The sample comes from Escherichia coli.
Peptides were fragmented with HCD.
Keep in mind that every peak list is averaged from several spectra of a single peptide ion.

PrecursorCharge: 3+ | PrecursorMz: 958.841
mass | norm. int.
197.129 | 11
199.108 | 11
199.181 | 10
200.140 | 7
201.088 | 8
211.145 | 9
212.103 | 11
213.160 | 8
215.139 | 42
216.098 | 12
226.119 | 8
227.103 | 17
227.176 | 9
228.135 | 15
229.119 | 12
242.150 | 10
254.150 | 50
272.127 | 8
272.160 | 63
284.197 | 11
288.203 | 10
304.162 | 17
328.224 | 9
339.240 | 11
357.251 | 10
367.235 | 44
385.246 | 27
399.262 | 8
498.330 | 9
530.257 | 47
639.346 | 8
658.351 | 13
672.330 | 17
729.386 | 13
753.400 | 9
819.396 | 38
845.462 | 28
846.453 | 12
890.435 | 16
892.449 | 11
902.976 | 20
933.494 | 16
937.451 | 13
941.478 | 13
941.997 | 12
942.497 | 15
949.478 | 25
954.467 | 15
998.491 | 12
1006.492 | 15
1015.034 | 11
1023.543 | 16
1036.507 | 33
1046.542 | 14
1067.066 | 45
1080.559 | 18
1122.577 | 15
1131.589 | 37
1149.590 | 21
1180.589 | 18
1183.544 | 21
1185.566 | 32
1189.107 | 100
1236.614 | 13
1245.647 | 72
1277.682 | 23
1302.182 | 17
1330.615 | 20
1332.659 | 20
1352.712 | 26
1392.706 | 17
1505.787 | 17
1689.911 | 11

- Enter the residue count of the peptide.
  The peptide is 26 residues long.

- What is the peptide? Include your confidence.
  AVTLLDESQLDALLDKLSGYAKPEER - 0.99

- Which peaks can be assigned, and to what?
  - 1189.107: y21^2
- 1245.647: y22^2
- 272.160: b3
- 254.150: b3-H2O
- 530.257: y4
- 1067.066: y19^2
- 367.235: b4-H2O
- 215.139: internal TL
- 1131.589: y20^2
- 1036.507: y9
- 845.462: y15^2
- 385.246: b4
- 1352.712: y24^2
- 949.478: y8
- 1277.682: y11
- 1149.590: y10
- 902.976: y16^2
- 1180.589: y21-NH3^2
- 304.162: y2
- 1392.706: y12
- 227.103: internal PE
- 1505.787: y13
- 1302.182: y23^2
- 1023.543: y18^2
- 1122.577: y20-H2O^2
- 658.351: y5
- 729.386: y6
- 1236.614: y22-H2O^2
- 229.119: internal LD
- 216.098: internal SQ
- 892.449: y7
- 1015.034: y18-NH3^2
- 197.129: internal TL-H2O
- 199.108: internal PE-CO
- 1689.911: y15
- 199.181: internal LL-CO
- 242.150: internal QL
- 357.251: a4
- 753.400: y13^2
- 498.330: b5
- 227.176: internal LL
- 328.224: internal TLL
- 639.346: y11^2
- 200.140: internal AK

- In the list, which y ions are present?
  y2, y4, y5, y6, y7, y8, y9, y10, y11, y12, y13, y15, y16, y18, y19, y20, y21, y22, y23 and y24.

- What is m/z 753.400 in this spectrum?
  The peak at m/z 753.400 belongs to y13^2, i.e. the last 13 residues (LDKLSGYAKPEER), charge 2+.

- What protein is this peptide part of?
  DNA helicase IV (helD, P15038), residues 537 to 562.

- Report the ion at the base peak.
  At m/z 1189.107: y21^2, corresponding to the last 21 residues (DESQLDALLDKLSGYAKPEER), charge 2+.